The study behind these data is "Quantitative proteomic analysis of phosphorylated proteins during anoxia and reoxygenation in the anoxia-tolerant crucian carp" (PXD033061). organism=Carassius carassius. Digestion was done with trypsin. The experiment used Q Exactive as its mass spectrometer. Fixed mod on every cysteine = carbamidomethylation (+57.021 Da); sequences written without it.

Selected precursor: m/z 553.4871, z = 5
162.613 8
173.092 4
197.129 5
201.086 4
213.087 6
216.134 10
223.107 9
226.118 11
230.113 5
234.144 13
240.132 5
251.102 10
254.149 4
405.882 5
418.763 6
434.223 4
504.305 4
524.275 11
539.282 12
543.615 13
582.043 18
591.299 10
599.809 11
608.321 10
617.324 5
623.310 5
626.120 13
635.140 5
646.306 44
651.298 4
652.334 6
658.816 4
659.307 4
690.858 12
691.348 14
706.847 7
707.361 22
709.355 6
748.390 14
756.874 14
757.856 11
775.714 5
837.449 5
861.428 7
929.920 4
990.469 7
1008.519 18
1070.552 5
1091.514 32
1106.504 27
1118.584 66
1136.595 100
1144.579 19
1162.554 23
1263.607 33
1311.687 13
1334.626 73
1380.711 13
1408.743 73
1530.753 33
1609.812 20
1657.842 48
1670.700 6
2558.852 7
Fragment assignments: 234.14 -> y_2, 434.22 -> y_4, 646.31 -> y_6, 861.43 -> y_8, 990.47 -> y_9, 1091.51 -> y_10, 1162.55 -> y_11, 1263.61 -> y_12, 1334.63 -> y_13, 1530.75 -> y_15, 201.09 -> b_2, 1136.60 -> b_11, 617.32 -> b_12++, 216.13 -> y_2-H2O, 658.82 -> y_13-H2O++, 659.31 -> y_13-NH3++, 756.87 -> y_15-H2O++, 1609.81 -> y_16-H2O, 539.28 -> b_5-H2O, 524.28 -> b_10-H2O++, 1118.58 -> b_11-H2O, 608.32 -> b_12-H2O++, 173.09 -> a_2, 197.13 -> PV internal, 213.09 -> DP internal
Possible sequences: {"EAVKEPAKDPAPPVATATESKPDAESK": "probable, 90%"}
Modifications: none
Matched intensity: 53%
Bond coverage: 12 of 26
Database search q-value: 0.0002
Neutral mass: 2762.399 Da